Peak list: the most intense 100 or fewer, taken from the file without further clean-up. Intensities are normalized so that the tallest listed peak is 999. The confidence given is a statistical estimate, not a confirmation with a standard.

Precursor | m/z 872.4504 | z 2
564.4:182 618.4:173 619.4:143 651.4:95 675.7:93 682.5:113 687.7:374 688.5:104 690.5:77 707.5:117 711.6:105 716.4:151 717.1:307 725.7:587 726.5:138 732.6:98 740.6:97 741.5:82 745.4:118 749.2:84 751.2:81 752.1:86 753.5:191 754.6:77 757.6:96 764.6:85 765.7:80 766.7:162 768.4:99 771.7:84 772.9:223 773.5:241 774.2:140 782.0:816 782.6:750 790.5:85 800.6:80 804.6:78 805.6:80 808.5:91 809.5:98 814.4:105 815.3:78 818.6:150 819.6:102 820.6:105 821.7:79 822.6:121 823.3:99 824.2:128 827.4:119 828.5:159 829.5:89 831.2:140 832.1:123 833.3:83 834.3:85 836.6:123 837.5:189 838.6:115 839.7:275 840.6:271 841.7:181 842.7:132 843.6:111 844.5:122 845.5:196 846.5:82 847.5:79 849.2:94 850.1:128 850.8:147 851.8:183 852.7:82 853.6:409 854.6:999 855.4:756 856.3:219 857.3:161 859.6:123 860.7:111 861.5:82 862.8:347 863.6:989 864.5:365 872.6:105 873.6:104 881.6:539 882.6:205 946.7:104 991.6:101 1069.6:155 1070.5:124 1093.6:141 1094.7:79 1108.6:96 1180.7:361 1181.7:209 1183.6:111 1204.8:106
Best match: LVQQAGRQPDSPTALY
Estimated confidence: 99%
Not ruled out: none close
Molecular formula: C76H122N22O25; Calculated monoisotopic mass: 1742.8951 Da; Error: -5.1 ppm; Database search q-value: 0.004; Protein match: Myb-binding protein 1A (MYBBP1A, Q9BQG0); Residues: 907-922; Measured neutral mass: 1742.886 Da; Specificity: one end was not made by the enzyme; Order not fixed by the main ion series: L1-R7, P9-D10, P12-L15
Peak assignments: 564.4 (y5) | 651.4 (y6) | 753.5 (b7) | 754.6 (b7 isotope) | 782.0 (b15++) | 881.6 (b8) | 882.6 (b8 isotope) | 1093.6 (b10) | 1094.7 (b10 isotope) | 1180.7 (b11) | 1181.7 (b11 isotope)

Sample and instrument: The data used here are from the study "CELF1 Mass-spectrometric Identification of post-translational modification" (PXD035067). Material from Homo sapiens was analysed. Recorded for this sample: strain: MCF-10A; material: cells, GFP-CELF1 immunoprecipitate gel band; genotype: overexpression of GFP-tagged wild-type CELF1; extract: trypsin digest. The digesting enzyme was trypsin. Instrument: Orbitrap Fusion Lumos (fragmentation by CID). Low-resolution MS/MS; allow 0.5 m/z on fragment masses.